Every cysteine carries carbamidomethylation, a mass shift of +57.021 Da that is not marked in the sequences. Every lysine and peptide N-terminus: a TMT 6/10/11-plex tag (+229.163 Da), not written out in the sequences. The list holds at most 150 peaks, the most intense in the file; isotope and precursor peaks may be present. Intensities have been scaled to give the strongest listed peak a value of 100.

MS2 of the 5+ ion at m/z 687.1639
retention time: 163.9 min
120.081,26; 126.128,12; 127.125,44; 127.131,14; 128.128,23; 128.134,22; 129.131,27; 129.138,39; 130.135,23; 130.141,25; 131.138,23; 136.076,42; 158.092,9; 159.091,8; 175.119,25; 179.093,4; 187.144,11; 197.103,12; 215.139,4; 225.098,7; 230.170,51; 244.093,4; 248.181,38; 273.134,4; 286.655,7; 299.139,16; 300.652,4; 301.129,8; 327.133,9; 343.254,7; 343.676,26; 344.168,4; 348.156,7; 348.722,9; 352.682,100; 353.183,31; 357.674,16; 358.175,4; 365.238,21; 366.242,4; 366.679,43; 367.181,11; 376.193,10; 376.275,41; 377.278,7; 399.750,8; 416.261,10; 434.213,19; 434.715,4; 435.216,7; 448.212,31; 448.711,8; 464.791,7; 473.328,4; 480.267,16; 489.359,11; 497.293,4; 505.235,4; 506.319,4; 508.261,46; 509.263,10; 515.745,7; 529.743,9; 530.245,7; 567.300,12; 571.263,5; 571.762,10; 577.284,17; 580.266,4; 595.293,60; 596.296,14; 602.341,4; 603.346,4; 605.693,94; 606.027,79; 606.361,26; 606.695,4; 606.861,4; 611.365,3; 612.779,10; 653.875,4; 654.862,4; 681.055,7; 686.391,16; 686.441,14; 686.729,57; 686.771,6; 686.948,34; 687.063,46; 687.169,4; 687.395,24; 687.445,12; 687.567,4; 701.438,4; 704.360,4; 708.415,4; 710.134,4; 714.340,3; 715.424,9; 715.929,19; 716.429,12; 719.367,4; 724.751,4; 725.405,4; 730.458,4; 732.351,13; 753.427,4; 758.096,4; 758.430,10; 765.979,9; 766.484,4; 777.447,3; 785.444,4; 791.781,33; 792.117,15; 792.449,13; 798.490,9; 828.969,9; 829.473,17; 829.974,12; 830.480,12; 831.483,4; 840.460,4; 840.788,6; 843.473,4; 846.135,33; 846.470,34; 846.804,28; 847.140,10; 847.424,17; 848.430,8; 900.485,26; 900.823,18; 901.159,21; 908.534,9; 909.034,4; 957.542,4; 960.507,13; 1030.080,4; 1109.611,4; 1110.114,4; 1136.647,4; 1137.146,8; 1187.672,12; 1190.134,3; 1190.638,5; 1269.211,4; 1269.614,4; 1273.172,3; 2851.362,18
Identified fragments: 175.119 -> y1+, 376.193 -> y3+, 505.235 -> y4+, 719.367 -> y6+, 847.424 -> y8+, 960.507 -> y9+, 715.929 -> y11++, 605.693 -> y14+++, 1030.080 -> y16++, 724.751 -> y17+++, 1137.146 -> y18++, 758.430 -> y18+++, 1187.672 -> y19++, 508.261 -> b2+, 595.293 -> b3+, 732.351 -> b4+, 366.679 -> b4++, 448.212 -> b5++, 529.743 -> b6++, 580.266 -> b7++, 158.092 -> y1-NH3+, 577.284 -> b3-H2O+, 714.340 -> b4-H2O+, 357.674 -> b4-H2O++, 571.263 -> b7-H2O++, 480.267 -> a2+, 567.300 -> a3+, 704.360 -> a4+, 187.144 -> int. TI-CO, 197.103 -> int. SH-CO, 215.139 -> int. TI, 225.098 -> int. SH, 244.093 -> int. EN, 273.134 -> int. HY-CO, 299.139 -> int. YY-CO, 301.129 -> int. HY, 327.133 -> int. YY, 136.076 -> imm Y, 230.170 -> whole tag, 126.128 -> reporter ion, 127.125 -> reporter ion, 127.131 -> reporter ion, 128.128 -> reporter ion, 128.134 -> reporter ion, 129.131 -> reporter ion, 129.138 -> reporter ion, 130.135 -> reporter ion, 130.141 -> reporter ion, 131.138 -> reporter ion, 358.175 -> b4-H2O++ M+1, 367.181 -> b4++ M+1, 448.711 -> b5++ M+1, 509.263 -> b2+ M+1, 530.245 -> b6++ M+1, 596.296 -> b3+ M+1, 606.027 -> y14+++ M+1, 606.361 -> y14+++ M+2, 606.695 -> y14+++ M+3, 716.429 -> y11++ M+1, 848.430 -> y8+ M+1
First choice: DYSHYYTTIQ(+0.98)DLRDKILGATIENSR
Confidence: about even
Next best: DYSHYYTTIQDLR(+0.98)DKILGATIENSR [about even]
Protein: Keratin, type I cytoskeletal 19 (KRT19, P08727)
Position in protein: 126-150
Measured neutral mass: 3430.783 Da

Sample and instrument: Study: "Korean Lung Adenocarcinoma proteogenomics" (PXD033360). The sample analysed here came from Homo sapiens. Sample conditions: material: lung tissue; clinical group: never-smoker lung adenocarcinoma without EGFR or ALK alteration; extract: tryptic peptides, high-pH reversed-phase fraction, global proteome; fraction: 22. Digestion was done with trypsin. Instrument: Q Exactive, HCD.